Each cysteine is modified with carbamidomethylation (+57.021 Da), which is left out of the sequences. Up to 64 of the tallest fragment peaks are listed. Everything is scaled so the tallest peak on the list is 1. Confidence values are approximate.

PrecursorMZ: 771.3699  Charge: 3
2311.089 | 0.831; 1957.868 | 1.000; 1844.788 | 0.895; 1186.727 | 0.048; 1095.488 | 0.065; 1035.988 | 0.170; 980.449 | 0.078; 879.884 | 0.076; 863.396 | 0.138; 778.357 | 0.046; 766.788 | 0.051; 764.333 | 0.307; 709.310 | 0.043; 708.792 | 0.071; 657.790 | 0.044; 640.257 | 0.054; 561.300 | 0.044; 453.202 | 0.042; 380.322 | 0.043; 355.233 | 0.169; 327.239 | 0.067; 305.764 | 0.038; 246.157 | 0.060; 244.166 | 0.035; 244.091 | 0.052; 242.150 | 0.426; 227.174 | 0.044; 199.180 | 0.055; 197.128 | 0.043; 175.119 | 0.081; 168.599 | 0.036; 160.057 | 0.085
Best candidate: GALILSNVQPSDTMVTQCEAR with a sodium ion in place of a proton (+21.982 Da) (unlocalised)
Match confidence: 40%
Measured neutral mass: 2311.088 Da
Peak assignments: {"y1": 175.119, "y2": 246.157, "y6": 764.333, "y7": 863.396, "y9": 1095.488, "y12²⁺": 708.792, "y16": 1844.788, "y17": 1957.868, "y18²⁺": 1035.988, "b3": 242.150, "b4": 355.233, "a4": 327.239, "int LI-CO": 199.180, "int LI": 227.174}

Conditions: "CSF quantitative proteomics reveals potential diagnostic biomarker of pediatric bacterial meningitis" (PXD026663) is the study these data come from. Source species: Homo sapiens. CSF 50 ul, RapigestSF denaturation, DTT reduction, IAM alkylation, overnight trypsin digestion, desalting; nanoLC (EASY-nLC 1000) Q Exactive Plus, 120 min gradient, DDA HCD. Conditions of this sample: material: cerebrospinal fluid. Digestion: trypsin. Charge deconvolution was applied to those fragments whose charge was readable.